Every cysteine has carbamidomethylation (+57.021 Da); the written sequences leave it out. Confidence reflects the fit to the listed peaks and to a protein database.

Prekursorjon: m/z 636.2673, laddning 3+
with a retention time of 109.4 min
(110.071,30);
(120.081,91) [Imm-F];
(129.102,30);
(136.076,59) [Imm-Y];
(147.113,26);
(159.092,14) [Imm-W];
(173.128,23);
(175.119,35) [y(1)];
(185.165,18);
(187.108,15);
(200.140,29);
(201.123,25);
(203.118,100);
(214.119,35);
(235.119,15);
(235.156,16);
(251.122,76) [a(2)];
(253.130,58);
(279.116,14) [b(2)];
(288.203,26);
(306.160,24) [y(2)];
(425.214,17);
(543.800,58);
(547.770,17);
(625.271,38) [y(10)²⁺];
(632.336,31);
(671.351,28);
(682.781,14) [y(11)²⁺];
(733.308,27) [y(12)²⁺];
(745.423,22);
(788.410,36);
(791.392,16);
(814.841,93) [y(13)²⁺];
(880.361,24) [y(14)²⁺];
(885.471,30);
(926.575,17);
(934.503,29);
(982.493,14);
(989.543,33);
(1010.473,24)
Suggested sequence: FMYTDWADRDNGEMR 99%
Molecular formula: C81H115N23O27S2; Error: +1.4 ppm; Residues whose order the peaks leave open: W6-E13

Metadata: The sample was prepared from Homo sapiens. Sample details: material: brain tissue; clinical group: idiopathic Parkinson's disease. Digestion protease: trypsin. Data were collected with HCD fragmentation on Q Exactive HF.